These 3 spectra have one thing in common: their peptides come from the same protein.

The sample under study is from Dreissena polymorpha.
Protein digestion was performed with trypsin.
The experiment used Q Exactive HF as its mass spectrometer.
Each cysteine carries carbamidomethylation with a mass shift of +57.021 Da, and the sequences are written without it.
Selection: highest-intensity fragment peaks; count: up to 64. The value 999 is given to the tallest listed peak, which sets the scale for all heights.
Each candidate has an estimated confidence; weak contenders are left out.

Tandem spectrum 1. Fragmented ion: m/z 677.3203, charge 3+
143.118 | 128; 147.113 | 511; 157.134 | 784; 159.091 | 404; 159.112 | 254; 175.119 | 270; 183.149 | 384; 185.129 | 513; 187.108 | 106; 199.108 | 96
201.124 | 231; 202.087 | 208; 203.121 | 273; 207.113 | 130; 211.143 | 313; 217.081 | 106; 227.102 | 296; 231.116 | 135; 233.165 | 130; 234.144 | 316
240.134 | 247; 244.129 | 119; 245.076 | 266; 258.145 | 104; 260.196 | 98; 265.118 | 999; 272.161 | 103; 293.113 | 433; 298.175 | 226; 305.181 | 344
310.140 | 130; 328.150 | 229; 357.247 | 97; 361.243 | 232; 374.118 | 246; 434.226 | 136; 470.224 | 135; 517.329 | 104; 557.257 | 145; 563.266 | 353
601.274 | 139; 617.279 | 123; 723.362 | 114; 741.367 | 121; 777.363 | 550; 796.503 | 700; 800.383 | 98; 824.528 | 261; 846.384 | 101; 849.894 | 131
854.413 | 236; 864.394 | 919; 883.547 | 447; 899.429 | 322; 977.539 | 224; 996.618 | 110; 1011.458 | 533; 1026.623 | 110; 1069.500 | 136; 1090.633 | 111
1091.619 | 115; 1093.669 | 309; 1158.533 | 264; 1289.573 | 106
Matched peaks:
- y1, 147.113
- y2, 234.144
- y3, 305.181
- y4, 434.226
- y5, 563.266
- y7, 777.363
- y8, 864.394
- y9, 1011.458
- y10, 1158.533
- y11, 1289.573
- b2, 185.129
- b3, 272.161
- b8, 741.367
- y8-18, 846.384
- b8-18, 723.362
- b9-18, 854.413
- a2, 157.134
- int TAA, 244.129
- int LSP, 298.175
- int PET-18, 310.140
- int PET, 328.150
- int DEE, 374.118
- int PETAA, 470.224
First choice: ALSPETAAMFFSVDEEASK, confident

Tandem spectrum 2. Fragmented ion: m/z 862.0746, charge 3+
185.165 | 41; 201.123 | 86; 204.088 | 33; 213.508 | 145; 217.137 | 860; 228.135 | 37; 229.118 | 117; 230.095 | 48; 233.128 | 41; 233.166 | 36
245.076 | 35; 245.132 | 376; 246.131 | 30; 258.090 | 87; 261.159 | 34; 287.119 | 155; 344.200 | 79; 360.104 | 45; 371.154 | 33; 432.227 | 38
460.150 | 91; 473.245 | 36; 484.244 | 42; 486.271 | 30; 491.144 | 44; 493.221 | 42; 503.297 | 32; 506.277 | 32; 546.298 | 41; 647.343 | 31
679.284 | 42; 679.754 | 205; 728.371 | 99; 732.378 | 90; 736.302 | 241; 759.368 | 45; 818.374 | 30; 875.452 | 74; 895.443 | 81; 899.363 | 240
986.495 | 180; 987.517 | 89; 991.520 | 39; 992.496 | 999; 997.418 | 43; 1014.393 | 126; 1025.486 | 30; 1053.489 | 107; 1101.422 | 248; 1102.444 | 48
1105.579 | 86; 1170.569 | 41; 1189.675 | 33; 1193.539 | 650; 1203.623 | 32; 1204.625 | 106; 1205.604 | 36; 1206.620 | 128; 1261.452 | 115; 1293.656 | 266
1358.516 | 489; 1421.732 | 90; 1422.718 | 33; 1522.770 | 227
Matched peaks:
- y4, 546.298
- y5, 732.378
- y6, 895.443
- y7, 992.496
- y8, 1105.579
- y9, 1206.620
- y10, 1293.656
- y10^2+, 647.343
- y11, 1421.732
- y12, 1522.770
- b2, 245.132
- b3, 344.200
- b4, 473.245
- a2, 217.137
- int VT, 201.123
- int VE, 229.118
- int DE, 245.076
- int DDE, 360.104
- int EMDD, 491.144
First choice: MIVEMDDEVTQSTIPYWQKDR, confident
Probable second peptide in the scan: IPDSALFQGGIGAPCSDYGGECSAR [z=3] - b5 484.244, y4 493.221, y6 679.284, y7 736.302, y8 899.363, b10 986.495, y9 1014.393, y10 1101.422, y11 1261.452, y12 1358.516

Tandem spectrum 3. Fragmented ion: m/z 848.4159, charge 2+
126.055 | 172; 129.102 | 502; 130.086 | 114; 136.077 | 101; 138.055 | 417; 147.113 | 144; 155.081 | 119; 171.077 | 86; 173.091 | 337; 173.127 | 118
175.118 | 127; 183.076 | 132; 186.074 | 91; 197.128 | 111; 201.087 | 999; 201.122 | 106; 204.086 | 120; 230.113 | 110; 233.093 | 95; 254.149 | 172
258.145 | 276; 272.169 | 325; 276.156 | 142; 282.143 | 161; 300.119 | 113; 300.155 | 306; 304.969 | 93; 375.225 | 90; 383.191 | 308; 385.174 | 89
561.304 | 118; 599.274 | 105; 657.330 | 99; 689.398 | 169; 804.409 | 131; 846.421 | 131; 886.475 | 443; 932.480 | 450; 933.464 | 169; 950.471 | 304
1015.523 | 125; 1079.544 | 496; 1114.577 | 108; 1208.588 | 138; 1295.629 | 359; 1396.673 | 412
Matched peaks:
- y1, 147.113
- y2, 276.156
- y3, 375.225
- y4, 561.304
- y5, 689.398
- y8, 932.480
- y9, 1079.544
- y10, 1208.588
- y11, 1295.629
- y12, 1396.673
- b2, 201.087
- b3, 300.155
- y1-18, 129.102
- y1-17, 130.086
- y2-18, 258.145
- b2-18, 183.076
- b3-18, 282.143
- b4-18, 383.191
- a2, 173.091
- int VT-28, 173.127
- int VT, 201.122
First choice: EAVTSEFGADKWVEK, confident

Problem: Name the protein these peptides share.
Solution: Alanine--tRNA ligase (DPMN_169393, A0A9D4DV47).

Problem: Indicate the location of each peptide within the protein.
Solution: MIVEMDDEVTQSTIPYWQKDR (635-655), ALSPETAAMFFSVDEEASK (721-739), EAVTSEFGADKWVEK (749-763).

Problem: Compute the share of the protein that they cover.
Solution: 55/805 residues (7%).